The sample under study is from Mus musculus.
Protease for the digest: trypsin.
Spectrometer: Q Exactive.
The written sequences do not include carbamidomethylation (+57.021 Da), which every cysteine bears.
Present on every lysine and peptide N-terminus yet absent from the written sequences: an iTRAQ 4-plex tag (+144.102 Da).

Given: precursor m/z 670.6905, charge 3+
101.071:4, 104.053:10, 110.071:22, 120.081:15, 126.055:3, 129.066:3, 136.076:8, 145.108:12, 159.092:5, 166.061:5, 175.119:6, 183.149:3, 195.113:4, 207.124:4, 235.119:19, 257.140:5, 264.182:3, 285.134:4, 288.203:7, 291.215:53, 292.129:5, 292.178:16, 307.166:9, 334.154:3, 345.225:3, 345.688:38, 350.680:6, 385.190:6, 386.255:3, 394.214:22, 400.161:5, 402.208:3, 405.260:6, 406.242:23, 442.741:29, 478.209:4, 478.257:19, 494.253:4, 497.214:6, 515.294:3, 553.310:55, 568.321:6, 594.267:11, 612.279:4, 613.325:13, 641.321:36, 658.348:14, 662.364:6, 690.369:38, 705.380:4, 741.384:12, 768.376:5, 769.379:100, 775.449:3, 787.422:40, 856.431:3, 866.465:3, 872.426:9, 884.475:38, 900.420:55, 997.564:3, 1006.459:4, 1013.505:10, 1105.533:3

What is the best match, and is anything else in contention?
FWYQMILPPHFDK [0.99]

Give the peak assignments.
101.07 is imm Q, 104.05 is imm M, 110.07 is imm H, 120.08 is imm F, 136.08 is imm Y, 145.11 is cleaved tag, 159.09 is imm W, 195.11 is y2-NH3^2+, 207.12 is internal PH-CO, 235.12 is internal PH, 257.14 is internal HF-CO, 264.18 is a1, 285.13 is internal HF, 291.22 is y1, 292.13 is internal YQ, 292.18 is b1, 345.69 is y4^2+, 394.21 is y5^2+, 400.16 is internal HFD, 406.24 is y2, 442.74 is y6^2+, 478.21 is internal WYQ, 478.26 is b2, 497.21 is internal PHFD, 553.31 is y3, 594.27 is internal PPHFD, 613.33 is a3, 641.32 is b3, 690.37 is y4, 741.38 is a4, 769.38 is b4, 787.42 is y5, 866.47 is y6-H2O, 872.43 is a5, 884.48 is y6, 900.42 is b5, 997.56 is y7, 1013.51 is b6

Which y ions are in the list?
y1, y2, y3, y4, y5, y6 and y7.

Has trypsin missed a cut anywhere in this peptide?
There are none.

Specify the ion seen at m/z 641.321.
Identity of m/z 641.321: b3 - the first 3 residues (FWY), charge 1+.